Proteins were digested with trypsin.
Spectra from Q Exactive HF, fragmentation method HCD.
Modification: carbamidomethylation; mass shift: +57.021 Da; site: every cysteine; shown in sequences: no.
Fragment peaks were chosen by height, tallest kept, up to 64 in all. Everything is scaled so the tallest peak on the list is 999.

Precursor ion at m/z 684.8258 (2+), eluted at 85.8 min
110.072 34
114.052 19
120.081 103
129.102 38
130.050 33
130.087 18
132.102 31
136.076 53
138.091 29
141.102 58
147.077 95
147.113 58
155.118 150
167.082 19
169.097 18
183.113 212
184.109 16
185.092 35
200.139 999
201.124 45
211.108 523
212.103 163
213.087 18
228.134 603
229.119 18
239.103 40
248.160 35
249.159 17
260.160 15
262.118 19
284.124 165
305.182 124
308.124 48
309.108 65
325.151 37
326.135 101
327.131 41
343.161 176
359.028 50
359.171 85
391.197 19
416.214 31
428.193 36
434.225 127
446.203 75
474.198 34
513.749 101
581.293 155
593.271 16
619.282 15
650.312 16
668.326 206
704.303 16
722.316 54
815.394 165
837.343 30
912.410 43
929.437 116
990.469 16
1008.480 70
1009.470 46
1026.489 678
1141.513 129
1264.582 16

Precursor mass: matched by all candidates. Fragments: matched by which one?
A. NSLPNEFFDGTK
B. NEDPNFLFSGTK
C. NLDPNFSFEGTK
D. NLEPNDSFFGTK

The answer is C.

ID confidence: very strong
Annotated peaks: 120.081 -> imm(F), 129.102 -> y1-18, 130.087 -> y1-17, 147.113 -> y1, 184.109 -> internal PN-28, 185.092 -> internal DP-28, 200.139 -> a2, 201.124 -> internal LD-28, 211.108 -> b2-17, 212.103 -> internal PN, 213.087 -> internal DP, 228.134 -> b2, 229.119 -> internal LD, 248.160 -> y2, 262.118 -> internal NF, 305.182 -> y3, 325.151 -> b3-18, 326.135 -> b3-17, 327.131 -> internal DPN, 343.161 -> b3, 359.171 -> internal PNF, 416.214 -> y4-18, 434.225 -> y4, 446.203 -> internal PNFS, 474.198 -> internal DPNF, 513.749 -> y9^2, 581.293 -> y5, 593.271 -> internal PNFSF, 650.312 -> y6-18, 668.326 -> y6, 722.316 -> internal PNFSFE, 815.394 -> y7, 912.410 -> y8-17, 929.437 -> y8, 1008.480 -> y9-18, 1009.470 -> y9-17, 1026.489 -> y9, 1141.513 -> y10